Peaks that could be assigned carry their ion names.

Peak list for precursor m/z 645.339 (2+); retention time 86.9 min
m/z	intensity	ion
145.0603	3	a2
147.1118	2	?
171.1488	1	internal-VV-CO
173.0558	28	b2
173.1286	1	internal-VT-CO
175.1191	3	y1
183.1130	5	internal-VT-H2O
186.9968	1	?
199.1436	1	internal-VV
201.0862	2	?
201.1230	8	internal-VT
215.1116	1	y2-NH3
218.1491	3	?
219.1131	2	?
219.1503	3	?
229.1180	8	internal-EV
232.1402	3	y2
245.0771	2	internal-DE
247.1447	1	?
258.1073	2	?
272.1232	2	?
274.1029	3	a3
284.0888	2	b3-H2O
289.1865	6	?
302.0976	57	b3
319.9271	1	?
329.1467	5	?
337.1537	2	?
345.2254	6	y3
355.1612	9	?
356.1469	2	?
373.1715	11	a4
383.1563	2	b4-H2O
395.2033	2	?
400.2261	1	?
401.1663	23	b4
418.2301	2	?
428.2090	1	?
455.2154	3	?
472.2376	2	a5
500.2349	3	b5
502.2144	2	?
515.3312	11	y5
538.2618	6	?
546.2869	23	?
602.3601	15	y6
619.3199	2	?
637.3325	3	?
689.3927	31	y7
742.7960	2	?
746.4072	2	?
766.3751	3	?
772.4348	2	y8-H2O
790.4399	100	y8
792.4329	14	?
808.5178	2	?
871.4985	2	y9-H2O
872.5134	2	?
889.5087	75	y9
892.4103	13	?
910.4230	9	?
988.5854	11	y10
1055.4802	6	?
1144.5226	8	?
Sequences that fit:
* GDEVVTSSGILGR (99%)
Modified residues: none
Calculated monoisotopic mass: 1288.6623 Da
Precursor neutral mass: 1288.663 Da
Probable second peptide in the scan: AIDHTVEGSYAFVGAEAAK (3+, m/z 645.99): y1 147.1118, y2 218.1491, y3 289.1865, y4 418.2301, b5 538.2618, y6 546.2869, b6 637.3325, b7 766.3751, b9 910.4230, b11 1144.5226

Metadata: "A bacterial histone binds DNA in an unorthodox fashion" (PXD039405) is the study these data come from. Conditions of this sample: organism: Bdellovibrio bacteriovorus; material: cells; extract: whole cell extract; method: Q Exactive, HCD, 120 min gradient. The proteins were cleaved with trypsin. The spectra were recorded with HCD fragmentation.